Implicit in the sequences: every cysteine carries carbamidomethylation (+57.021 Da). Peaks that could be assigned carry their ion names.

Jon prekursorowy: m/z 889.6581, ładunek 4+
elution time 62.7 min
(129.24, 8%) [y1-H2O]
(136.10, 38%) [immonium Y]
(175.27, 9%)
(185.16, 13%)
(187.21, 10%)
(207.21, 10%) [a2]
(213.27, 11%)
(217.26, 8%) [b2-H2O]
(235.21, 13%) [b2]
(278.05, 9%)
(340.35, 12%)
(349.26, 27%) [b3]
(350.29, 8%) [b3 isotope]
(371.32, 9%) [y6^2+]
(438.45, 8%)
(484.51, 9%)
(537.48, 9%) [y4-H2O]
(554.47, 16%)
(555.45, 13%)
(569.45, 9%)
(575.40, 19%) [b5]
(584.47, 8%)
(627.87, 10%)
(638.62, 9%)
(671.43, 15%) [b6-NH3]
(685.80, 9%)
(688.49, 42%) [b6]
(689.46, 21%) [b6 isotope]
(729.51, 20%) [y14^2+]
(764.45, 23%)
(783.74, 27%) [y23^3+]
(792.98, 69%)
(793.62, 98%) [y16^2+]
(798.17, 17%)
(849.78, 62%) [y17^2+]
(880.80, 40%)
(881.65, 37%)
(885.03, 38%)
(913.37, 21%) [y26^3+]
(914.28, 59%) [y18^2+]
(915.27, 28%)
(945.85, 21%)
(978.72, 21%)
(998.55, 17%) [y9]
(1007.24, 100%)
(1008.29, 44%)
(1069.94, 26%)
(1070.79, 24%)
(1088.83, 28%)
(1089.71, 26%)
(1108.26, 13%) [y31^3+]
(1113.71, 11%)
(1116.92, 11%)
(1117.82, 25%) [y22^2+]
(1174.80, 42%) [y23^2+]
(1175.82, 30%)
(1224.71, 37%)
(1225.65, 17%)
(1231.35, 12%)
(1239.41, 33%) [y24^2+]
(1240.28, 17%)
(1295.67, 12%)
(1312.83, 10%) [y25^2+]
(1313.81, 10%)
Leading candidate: YANPEIMIM(ox)ENGYGEELGASDSVAVGTADHN(deam)RK
Reliability: 0.60
Other candidates: n/a

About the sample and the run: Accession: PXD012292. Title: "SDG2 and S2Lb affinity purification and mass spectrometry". Species: Arabidopsis thaliana. Sample conditions: material: seedlings; time: 10 days old. Protease used: trypsin. Mass spectrometer used: Orbitrap Fusion. Expect fragment mass errors of up to 0.5 m/z.